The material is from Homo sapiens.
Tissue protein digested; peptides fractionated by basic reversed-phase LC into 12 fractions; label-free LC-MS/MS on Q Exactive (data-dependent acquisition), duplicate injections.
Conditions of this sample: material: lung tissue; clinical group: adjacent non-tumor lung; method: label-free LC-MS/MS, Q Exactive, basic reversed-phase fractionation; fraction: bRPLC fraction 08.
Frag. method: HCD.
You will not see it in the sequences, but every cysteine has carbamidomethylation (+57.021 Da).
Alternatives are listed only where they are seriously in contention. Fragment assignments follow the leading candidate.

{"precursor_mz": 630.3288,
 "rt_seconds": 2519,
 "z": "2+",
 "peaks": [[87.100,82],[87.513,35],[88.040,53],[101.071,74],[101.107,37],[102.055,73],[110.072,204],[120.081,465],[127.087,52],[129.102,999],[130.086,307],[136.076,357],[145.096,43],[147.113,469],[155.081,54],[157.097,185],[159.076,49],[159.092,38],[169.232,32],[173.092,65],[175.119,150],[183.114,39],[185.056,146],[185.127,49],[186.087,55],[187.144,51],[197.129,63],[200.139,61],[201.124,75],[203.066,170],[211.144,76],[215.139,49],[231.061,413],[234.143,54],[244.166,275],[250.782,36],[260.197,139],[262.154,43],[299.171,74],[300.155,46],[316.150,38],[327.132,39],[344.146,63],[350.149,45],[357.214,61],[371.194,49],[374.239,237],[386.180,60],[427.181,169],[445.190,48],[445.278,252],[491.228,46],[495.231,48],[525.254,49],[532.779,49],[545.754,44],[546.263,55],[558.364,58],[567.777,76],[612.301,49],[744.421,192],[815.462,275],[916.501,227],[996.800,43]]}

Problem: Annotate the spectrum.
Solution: 147.113: y1 +K | 260.197: y2 +L | 374.239: y3 +N | 445.278: y4 +A | 558.364: y5 +L | 744.421: y7 +DA | 815.462: y8 +A | 916.501: y9 +T | 231.061: b2 +DD | 344.146: b3 +L | 445.190: b4 +T | 129.102: y1-H2O | 130.086: y1-NH3 | 357.214: y3-NH3 | 427.181: b4-H2O | 88.040: a1 | 203.066: a2 | 316.150: a3 | 299.171: internal LAN | 300.155: internal DAL | 371.194: internal ADAL | 101.107: imm K

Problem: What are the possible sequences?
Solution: DDLTADALANLK
Conf.: confident

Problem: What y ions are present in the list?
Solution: y1, y2, y3, y4, y5, y7, y8 and y9.

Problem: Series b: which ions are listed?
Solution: b2, b3 and b4.